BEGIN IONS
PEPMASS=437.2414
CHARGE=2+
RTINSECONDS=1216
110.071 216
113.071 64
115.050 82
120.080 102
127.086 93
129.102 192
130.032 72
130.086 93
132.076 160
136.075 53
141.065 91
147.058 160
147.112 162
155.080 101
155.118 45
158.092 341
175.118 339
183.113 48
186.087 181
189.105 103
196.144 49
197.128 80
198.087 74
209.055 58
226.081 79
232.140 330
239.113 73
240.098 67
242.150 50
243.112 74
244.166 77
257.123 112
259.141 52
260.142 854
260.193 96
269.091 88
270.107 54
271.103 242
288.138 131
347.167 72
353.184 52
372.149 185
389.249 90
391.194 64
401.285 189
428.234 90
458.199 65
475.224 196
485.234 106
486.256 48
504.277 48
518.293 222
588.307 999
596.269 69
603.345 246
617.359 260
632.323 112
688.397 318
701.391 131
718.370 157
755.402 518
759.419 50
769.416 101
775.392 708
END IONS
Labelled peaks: 158.092 (a2); 175.118 (y1); 688.397 (y6); 617.359 (y5); 518.293 (y4); 186.087 (b2); 257.123 (b3); 485.234 (b5); 389.249 (y3); 428.234 (precursor-H2O++); 239.113 (b3-H2O); 240.098 (b3-NH3); 259.141 (y2-NH3); 242.150 (int(AAV))
Shortlist:
1. NAAVELTR (0.99)
Calculated mass: 872.4716 Da | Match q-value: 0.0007 | From protein: Mothers against decapentaplegic homolog 3 (SMAD3, P84022) | Residues: 280-287 | Observed mass: 872.468 Da | Order taken from the database: N1-A2, L6-T7

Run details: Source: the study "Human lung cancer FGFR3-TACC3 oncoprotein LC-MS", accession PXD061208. Material from Homo sapiens was analysed. RIPA lysis, anti-FLAG M2 bead immunoprecipitation, FASP trypsin digestion; nanoLC (C18, 60 min gradient) on Orbitrap Exploris 480 with FAIMS (-40/-60 V), DDA HCD, label-free. Conditions of this sample: strain: A549; material: cell lysate immunoprecipitate; genotype: FGFR3 overexpression; extract: anti-FLAG immunoprecipitation. The protease used was trypsin. Run on Orbitrap Exploris 480, fragmented with HCD.